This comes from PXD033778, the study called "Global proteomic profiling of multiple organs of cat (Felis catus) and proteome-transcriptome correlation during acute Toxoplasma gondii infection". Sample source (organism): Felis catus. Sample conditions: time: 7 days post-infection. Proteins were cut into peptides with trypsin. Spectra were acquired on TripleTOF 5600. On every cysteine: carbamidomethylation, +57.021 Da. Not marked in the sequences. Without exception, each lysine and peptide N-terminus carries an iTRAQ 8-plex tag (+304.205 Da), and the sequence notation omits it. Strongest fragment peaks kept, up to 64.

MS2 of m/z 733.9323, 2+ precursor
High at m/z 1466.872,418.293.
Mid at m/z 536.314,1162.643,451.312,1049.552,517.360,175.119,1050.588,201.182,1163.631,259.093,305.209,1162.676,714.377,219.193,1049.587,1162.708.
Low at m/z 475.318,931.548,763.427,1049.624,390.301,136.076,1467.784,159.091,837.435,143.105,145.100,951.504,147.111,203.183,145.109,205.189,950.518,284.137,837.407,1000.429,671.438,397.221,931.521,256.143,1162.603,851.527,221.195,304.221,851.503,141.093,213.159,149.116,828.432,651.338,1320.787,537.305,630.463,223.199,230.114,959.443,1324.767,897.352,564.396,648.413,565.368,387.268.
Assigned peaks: 175.119 = y1, 536.314 = y4, 651.338 = y5, 837.435 = y6, 950.518 = y7, 1049.587 = y8, 418.293 = b1, 517.360 = b2, 931.548 = b5, 390.301 = a1, 159.091 = Imm-W, 305.209 = cleaved tag, 1050.588 = y8+i
Match: IVIWDFLTR
Match probability: 99%
Modified residues: only the fixed ones; Elemental formula: C64[13C]7H111N16[15N]O16; Monoisotopic mass: 1465.8600 Da; Error: -6.8 ppm; Cleavages seen: 6 of 8; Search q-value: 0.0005; Source protein: RB binding protein 5, histone lysine methyltransferase complex subunit (RBBP5, A0ABI7YHR0); Position in protein: 48-56; Order not shown by the fragments: F6-T8